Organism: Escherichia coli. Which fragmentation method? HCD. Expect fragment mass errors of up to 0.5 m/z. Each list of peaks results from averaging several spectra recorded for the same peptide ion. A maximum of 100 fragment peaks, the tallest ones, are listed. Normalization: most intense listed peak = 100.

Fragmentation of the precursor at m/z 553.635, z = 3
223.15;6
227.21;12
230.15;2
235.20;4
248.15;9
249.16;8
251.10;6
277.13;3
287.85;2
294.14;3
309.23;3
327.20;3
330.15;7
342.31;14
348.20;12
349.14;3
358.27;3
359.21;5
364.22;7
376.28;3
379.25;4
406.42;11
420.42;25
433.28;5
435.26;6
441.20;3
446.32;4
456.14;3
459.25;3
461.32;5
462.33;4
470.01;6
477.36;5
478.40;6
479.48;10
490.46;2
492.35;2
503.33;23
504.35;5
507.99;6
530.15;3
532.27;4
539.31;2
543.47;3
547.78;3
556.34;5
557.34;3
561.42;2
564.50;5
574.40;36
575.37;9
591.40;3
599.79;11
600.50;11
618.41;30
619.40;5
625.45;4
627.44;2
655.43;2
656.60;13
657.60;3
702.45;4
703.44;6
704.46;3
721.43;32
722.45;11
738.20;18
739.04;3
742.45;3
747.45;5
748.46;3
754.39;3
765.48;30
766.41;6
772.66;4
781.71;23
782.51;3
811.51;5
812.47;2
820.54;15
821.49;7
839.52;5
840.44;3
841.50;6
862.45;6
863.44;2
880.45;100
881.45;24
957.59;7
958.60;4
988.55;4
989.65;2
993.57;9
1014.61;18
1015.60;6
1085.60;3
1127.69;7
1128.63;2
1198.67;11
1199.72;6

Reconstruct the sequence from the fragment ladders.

The 3+ precursor at m/z 553.635 corresponds to a neutral mass of 1657.883 Da.

y ladder, read from the C-terminal end, beginning with water plus a proton (19.018):
y2 248.15: +229.13 = a gap that could be D + N, or K/Q + T
y3 376.28: +128.13 = K/Q
y4 477.36: +101.08 = T
y5 574.40: +97.04 = P
y6 721.43: +147.03 = F
y7 820.54: +99.11 = V
y8 957.59: +137.05 = H
y9 1014.61: +57.02 = G
y10 1127.69: +113.08 = L/I
y11 1198.67: +70.98 = A
From the last y ion to the whole peptide (MH+): 460.22 = a gap, left open

The b ions, taken from the N-terminus, build up from a proton (1.007):
b ion 348.20: +347.19 = a gap, left open
b ion 461.32: +113.12 = L/I
b ion 532.27: +70.95 = A
b ion 702.45: +170.18 = a gap that could be A + V, or G + L/I
b ion 839.52: +137.07 = H
b ion 1085.60: +246.08 = a gap that could be D + M, or F + V, or M(+15.99) + V

Putting the steps together: [gap 347.19]LALGHVFPT(K/Q)[gap 229.13]. This is not a full sequence. Each L may be isoleucine.

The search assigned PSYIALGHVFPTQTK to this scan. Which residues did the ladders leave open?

347.19 Da is PSY, whose residues add up to 347.148.
229.13 Da is TK, whose residues add up to 229.143.
Its calculated mass is 1657.883 Da, and the precursor gives 1657.883.

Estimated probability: 0.99
Assignments: 248.15 y2, 330.15 b3-18, 348.20 b3, 358.27 y3-18, 359.21 y3-17, 376.28 y3, 420.42 b8(2+), 459.25 y4-18, 461.32 b4, 477.36 y4, 479.48 y8(2+), 532.27 b5, 564.50 y10(2+), 574.40 y5, 575.37 y5 M+1, 599.79 y11(2+), 656.60 y12(2+), 702.45 b7, 703.44 y6-18, 721.43 y6, 722.45 y6 M+1, 738.20 y13(2+), 781.71 y14(2+), 820.54 y7, 839.52 b8, 840.44 b8 M+1, 957.59 y8, 958.60 y8 M+1, 1014.61 y9, 1015.60 y9 M+1, 1085.60 b10, 1127.69 y10, 1128.63 y10 M+1, 1198.67 y11, 1199.72 y11 M+1